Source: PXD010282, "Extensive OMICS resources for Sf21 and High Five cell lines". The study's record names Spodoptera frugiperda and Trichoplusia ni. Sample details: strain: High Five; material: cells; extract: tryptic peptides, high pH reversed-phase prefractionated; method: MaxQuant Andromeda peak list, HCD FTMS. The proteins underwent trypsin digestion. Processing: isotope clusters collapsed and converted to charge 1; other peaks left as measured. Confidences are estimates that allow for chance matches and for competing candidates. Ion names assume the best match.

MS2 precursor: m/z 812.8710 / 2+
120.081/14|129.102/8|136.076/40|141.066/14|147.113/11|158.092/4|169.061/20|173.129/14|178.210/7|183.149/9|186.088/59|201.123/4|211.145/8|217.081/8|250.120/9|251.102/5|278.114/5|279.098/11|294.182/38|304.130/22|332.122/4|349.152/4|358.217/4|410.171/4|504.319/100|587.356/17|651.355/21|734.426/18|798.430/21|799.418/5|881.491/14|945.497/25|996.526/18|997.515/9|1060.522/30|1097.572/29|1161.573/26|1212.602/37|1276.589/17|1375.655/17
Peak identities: y1 +K = 147.11, y2 +F = 294.18, y4 +PI = 504.32, y5 +M(+15.99) = 651.36, y6 +F = 798.43, y7 +F = 945.50, y8 +D = 1060.52, y9 +T = 1161.57, y10 +D = 1276.59, b2 +AN = 186.09, b3 +Y = 349.15, y1-18 = 129.10, y5-64 = 587.36, y6-64 = 734.43, y7-64 = 881.49, y8-64 = 996.53, y9-64 = 1097.57, y10-64 = 1212.60, y11-64 = 1375.66, b2-17 = 169.06, b3-17 = 332.12, a2 = 158.09, int(PI-28) = 183.15, int(PI) = 211.15, int(DT) = 217.08, int(NY-28) = 250.12, int(YD-28) = 251.10, int(NY) = 278.11, int(YD) = 279.10, int(DFF) = 410.17, immonium F = 120.08, immonium Y = 136.08
Potential peptides:
1. ANYDTDFFM(+15.99)PIFK: 99%
Theoretical neutral mass: 1623.7279 Da | Error: -0.3 ppm | Explained intensity: 89% | Bond coverage: 10 of 12 | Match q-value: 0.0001